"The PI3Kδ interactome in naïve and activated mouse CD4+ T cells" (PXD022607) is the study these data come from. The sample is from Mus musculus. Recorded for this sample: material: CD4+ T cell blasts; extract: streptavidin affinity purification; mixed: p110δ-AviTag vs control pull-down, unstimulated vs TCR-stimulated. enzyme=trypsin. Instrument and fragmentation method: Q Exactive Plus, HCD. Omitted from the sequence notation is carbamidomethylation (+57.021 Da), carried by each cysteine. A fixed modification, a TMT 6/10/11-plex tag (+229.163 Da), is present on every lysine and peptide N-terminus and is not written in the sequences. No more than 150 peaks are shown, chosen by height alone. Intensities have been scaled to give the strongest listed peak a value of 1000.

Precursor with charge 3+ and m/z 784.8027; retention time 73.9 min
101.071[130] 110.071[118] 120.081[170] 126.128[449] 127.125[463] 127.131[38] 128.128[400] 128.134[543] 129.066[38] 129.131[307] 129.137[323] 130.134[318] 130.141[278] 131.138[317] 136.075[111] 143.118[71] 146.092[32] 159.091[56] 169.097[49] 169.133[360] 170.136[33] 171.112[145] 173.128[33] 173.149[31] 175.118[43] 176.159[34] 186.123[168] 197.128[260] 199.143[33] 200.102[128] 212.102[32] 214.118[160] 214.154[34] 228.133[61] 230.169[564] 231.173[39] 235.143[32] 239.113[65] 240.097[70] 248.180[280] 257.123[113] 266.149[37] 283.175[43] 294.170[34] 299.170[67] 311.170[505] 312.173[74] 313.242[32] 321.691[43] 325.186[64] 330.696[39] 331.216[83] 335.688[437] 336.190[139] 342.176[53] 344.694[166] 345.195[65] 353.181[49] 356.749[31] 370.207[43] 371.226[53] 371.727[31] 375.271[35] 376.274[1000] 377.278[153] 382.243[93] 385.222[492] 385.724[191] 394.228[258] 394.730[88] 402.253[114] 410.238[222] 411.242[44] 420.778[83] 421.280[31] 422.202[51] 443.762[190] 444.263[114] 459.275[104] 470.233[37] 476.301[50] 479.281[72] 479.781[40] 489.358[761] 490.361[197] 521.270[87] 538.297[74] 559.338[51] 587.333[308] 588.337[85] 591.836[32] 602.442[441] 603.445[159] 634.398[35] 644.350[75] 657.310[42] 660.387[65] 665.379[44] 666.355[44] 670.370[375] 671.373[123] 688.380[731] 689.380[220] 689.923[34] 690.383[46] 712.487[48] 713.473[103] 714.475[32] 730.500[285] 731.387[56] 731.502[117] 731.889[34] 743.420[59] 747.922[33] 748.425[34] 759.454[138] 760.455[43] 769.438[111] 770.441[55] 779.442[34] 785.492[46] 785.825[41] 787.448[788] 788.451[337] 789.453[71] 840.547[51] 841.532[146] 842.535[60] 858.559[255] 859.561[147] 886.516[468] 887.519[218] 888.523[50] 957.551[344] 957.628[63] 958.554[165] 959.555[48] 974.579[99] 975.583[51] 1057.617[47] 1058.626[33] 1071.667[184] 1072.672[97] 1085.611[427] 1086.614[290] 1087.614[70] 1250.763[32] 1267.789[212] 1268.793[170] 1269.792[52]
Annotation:
mz,ion
101.07,Q immonium
126.13,reporter
127.13,reporter
127.13,reporter
128.13,reporter
128.13,reporter
129.07,internal AG
129.13,reporter
129.14,reporter
130.13,reporter
130.14,reporter
131.14,reporter
143.12,internal VA-28
169.13,internal PV-28
170.14,internal PV-28 iso1
171.11,internal VA
186.12,internal VN-28
197.13,internal PV
199.14,internal VV
200.10,internal AQ
214.12,internal VN
228.13,internal VQ
230.17,whole tag
231.17,whole tag iso1
257.12,internal QQ
299.17,internal VAQ
311.17,internal PVN
312.17,internal PVN iso1
325.19,internal QPV
331.22,b_1
342.18,internal NVQ
370.21,internal QQL
371.23,internal TVVA
376.27,y_1
377.28,y_1 iso1
402.25,b_2
410.24,internal PVNV
411.24,internal PVNV iso1
459.28,b_3
470.23,internal NVQQ
489.36,y_2
490.36,y_2 iso1
538.30,internal PVNVQ
559.34,a_4
587.33,b_4
588.34,b_4 iso1
602.44,y_3
603.45,y_3 iso1
634.40,y_9(2+)
660.39,a_5
666.36,internal PVNVQQ
670.37,b_5-18
671.37,b_5-18 iso1
688.38,b_5
689.38,b_5 iso1
690.38,b_5 iso2
712.49,y_4-18
713.47,y_4-17
714.48,y_4-17 iso1
730.50,y_4
731.50,y_4 iso1
759.45,a_6
760.46,a_6 iso1
769.44,b_6-18
770.44,b_6-18 iso1
787.45,b_6
788.45,b_6 iso1
789.45,b_6 iso2
841.53,y_5-17
842.54,y_5-17 iso1
858.56,y_5
859.56,y_5 iso1
886.52,b_7
887.52,b_7 iso1
888.52,b_7 iso2
957.55,b_8
957.63,y_6
958.55,b_8 iso1
959.56,b_8 iso2
1057.62,a_9
1058.63,a_9 iso1
1071.67,y_7
1072.67,y_7 iso1
1085.61,b_9
1086.61,b_9 iso1
1087.61,b_9 iso2
1250.76,y_9-17
1267.79,y_9
1268.79,y_9 iso1
1269.79,y_9 iso2
Peptide candidates:
* TAGQTVVAQPVNVQQLLK (0.99)
Mods: only the fixed ones; Calculated monoisotopic mass: 2351.3942 Da; Matched intensity: 78%; Backbone bonds with an ion: 16 of 17; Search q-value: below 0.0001; Protein: E1A-binding protein p400 (Ep400, Q8CHI8); Organism: Mus musculus; Precursor neutral mass: 2351.386 Da; Order not shown by the fragments: P10-V11